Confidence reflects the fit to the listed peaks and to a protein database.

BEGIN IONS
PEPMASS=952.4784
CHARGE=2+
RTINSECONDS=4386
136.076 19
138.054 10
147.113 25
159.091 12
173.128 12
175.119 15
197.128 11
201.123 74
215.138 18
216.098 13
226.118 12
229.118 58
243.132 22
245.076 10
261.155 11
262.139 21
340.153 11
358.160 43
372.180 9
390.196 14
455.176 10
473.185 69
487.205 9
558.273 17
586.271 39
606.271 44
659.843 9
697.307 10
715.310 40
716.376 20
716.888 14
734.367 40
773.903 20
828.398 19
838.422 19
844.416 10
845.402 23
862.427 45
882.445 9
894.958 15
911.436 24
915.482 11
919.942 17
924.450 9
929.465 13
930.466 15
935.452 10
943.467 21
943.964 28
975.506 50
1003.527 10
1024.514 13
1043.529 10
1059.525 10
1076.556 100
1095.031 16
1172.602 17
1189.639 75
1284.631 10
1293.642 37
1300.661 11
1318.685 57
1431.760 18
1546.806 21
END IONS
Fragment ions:
147.113 → y1
262.139 → y2
390.196 → y3
606.271 → y5
734.367 → y6
862.427 → y7
975.506 → y8
1076.556 → y9
1189.639 → y10
1318.685 → y11
659.843 → y11 2+
1431.760 → y12
1546.806 → y13
773.903 → y13 2+
838.422 → y14 2+
894.958 → y15 2+
229.118 → b2
358.160 → b3
473.185 → b4
586.271 → b5
715.310 → b6
828.398 → b7
844.416 → y7-H2O
845.402 → y7-NH3
1059.525 → y9-NH3
1172.602 → y10-NH3
1300.661 → y11-H2O
340.153 → b3-H2O
455.176 → b4-H2O
697.307 → b6-H2O
911.436 → b8-H2O
1024.514 → b9-H2O
201.123 → a2
558.273 → a5
943.467 → prec-H2O 2+
943.964 → prec-NH3 2+
197.128 → internal-LT-H2O
215.138 → internal-LT
243.132 → internal-LE
245.076 → internal-ED
487.205 → internal-EDLE
Peptide call: DLEDLELTIQKSEQDK (near certain)
Mods: none
Calculated mass: 1902.9422 Da
Mass error: +0.0 ppm
Intensity explained: 79%
Backbone bonds with an ion: 14 of 15
Stretches of unproven order: S12-E13

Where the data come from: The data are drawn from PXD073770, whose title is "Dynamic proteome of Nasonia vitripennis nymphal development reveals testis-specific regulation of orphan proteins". Species sampled: Nasonia vitripennis. Proteins were digested with trypsin. Instrument for these spectra: Q Exactive HF.